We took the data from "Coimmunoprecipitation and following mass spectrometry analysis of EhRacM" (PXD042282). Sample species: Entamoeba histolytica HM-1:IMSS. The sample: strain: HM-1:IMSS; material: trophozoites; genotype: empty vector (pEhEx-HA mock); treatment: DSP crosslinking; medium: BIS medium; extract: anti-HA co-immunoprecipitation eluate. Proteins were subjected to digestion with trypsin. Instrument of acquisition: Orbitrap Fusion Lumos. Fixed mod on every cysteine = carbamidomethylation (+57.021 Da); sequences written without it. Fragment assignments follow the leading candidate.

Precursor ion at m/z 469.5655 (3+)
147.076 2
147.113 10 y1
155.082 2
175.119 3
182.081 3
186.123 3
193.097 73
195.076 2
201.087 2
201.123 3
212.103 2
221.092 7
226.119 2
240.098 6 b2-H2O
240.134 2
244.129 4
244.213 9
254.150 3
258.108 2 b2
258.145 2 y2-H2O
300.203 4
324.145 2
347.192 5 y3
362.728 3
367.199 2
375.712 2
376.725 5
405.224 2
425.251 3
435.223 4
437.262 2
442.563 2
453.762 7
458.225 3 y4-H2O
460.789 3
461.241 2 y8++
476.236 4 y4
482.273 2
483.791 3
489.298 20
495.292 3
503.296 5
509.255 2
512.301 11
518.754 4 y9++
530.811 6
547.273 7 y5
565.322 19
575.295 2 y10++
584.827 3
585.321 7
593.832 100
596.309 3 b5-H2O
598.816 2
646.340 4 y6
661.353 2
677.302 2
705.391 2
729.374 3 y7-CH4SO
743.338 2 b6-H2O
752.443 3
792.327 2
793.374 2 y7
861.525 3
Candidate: EQIDKM(+15.99)VAEAEK, probability 90%
Mods: oxidation on M6
Molecular formula: C58H99N15O23S
Theoretical neutral mass: 1405.6759 Da
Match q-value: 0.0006
Stretches of unproven order: E1-Q2, A10-E11